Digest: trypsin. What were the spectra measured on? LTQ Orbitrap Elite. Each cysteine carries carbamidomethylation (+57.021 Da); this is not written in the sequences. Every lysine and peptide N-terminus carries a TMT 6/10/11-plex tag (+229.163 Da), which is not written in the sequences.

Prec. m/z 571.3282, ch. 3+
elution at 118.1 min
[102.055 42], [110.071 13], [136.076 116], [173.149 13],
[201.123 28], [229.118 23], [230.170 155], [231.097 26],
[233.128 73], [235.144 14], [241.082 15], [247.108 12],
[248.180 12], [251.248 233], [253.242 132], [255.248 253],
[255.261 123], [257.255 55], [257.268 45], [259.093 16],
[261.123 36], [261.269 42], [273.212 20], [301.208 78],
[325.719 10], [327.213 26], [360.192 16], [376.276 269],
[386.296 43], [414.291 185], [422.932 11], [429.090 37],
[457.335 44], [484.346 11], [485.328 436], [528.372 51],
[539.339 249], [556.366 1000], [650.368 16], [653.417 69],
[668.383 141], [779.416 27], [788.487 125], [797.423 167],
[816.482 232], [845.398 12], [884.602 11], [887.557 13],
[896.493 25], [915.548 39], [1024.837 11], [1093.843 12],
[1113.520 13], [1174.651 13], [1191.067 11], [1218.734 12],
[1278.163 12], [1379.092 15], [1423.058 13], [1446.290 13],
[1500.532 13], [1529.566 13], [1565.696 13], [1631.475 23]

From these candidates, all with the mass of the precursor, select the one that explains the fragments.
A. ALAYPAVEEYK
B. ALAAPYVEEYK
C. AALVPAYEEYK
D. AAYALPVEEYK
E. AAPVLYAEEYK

Best fit: B

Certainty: 0.99
What each peak is: b4+ 556.366, b3+ 485.328, y1+ 376.276, y2+ 539.339, b6+ 816.482, b2+ 414.291, y4+ 797.423, whole tag 230.170, y3+ 668.383, a6+ 788.487, Imm-Y 136.076, b1+ 301.208, internal PY-CO 233.128, b5+ 653.417, a4+ 528.372, a3+ 457.335, a2+ 386.296, Imm-E 102.055, b7+ 915.548, internal PY 261.123, internal VE-CO 201.123, y4-H2O+ 779.416, internal EE-CO 231.097, y5+ 896.493, internal VE 229.118, a1+ 273.212, internal PYV 360.192, y3-H2O+ 650.368, internal EE 259.093, internal EE-H2O 241.082, a7+ 887.557